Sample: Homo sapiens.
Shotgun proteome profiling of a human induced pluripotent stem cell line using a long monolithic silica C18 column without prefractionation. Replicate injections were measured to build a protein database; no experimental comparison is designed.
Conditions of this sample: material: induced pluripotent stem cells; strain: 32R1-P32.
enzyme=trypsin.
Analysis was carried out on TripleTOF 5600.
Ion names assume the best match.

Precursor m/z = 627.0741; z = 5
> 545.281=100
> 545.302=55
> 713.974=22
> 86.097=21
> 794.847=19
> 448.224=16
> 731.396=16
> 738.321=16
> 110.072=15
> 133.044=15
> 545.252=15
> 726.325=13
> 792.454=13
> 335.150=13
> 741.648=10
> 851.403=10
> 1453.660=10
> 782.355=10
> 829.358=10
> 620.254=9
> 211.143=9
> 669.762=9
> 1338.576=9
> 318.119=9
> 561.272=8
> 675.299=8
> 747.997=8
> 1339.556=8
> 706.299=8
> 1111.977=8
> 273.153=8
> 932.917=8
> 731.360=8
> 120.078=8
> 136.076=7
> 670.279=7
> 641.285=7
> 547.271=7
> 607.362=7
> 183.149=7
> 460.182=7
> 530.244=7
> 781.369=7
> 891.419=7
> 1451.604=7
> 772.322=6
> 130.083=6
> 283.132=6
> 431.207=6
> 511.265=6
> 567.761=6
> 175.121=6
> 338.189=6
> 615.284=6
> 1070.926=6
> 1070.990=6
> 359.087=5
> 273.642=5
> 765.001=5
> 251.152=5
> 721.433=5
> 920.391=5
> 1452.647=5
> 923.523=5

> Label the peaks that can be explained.
mz,ion
175.121,y1
335.150,y2
545.281,y4
731.396,y6
891.419,y7
620.254,b10(2+)
1338.576,b11
726.325,b12(2+)
794.847,b13(2+)
530.244,b13(3+)
851.403,b14(2+)
932.917,b15(2+)
713.974,b17(3+)
318.119,y2-NH3
431.207,y3-NH3
545.252,y9-H2O(2+)
1111.977,b18-H2O(2+)
251.152,int LH
86.097,L/I immonium
110.072,H immonium
120.078,F immonium
133.044,C(cam) immonium
136.076,Y immonium

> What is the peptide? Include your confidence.
- LGFC(cam)QHHDDEVLHLYC(cam)DTC(cam)SVPIC(cam)R (secure)

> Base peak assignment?
The ion observed at m/z 545.281 is y4. It represents the last 4 residues (PICR), charge 1+.

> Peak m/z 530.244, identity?
The ion observed at m/z 530.244 is b13(3+). It represents the first 13 residues (LGFCQHHDDEVLH), charge 3+.